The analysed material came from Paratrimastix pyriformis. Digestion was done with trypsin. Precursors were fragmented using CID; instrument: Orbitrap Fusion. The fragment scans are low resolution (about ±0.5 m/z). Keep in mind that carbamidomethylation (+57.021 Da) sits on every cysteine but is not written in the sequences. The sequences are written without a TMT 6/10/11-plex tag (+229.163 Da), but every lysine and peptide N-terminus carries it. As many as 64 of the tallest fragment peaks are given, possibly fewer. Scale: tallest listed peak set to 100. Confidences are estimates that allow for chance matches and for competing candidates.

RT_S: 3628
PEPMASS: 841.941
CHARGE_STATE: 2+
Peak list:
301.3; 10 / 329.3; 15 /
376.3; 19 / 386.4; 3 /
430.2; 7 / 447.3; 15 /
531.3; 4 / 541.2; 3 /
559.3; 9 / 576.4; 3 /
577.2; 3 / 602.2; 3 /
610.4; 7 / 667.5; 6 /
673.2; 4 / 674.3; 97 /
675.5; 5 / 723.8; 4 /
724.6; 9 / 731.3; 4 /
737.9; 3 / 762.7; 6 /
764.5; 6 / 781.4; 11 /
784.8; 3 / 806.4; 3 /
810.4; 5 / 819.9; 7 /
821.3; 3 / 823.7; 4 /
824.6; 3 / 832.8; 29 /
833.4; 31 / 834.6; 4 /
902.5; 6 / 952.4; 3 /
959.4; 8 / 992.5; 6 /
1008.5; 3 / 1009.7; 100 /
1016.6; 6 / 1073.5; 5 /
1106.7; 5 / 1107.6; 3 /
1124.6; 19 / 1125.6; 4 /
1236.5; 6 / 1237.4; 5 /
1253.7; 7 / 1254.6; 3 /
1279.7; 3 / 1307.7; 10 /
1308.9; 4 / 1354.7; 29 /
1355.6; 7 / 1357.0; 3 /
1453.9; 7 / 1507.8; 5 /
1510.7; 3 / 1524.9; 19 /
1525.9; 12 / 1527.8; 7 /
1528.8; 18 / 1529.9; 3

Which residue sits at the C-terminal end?
Lysine, symbol K.

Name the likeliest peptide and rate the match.
#1 VTEDGNGGGGYAK	confident, 99%

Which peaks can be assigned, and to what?
y9 1009.7; b4 674.3; precursor-H2O 2+ 833.4; y12 1354.7; y10 1124.6; y1 376.3; y2 447.3; b1 329.3; y6 781.4; a1 301.3; b12 1307.7; b3 559.3; y5 724.6; b8 959.4; y12 13C 1355.6; y3 610.4; y11 1253.7; y6-NH3 764.5; b9 1016.6; y4 667.5; y9-NH3 992.5; b7 902.5; b10 1073.5; y10-H2O 1106.7; b4 13C 675.5; b5 731.3; y10 13C 1125.6; a3 531.3; y11 13C 1254.6; a12 1279.7

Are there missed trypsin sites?
The peptide contains none.

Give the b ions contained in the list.
b1, b3, b4, b5, b7, b8, b9, b10 and b12.

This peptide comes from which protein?
NAD(P) transhydrogenase, mitochondrial (PAPYR_8461, B0F474), residues 757 to 769.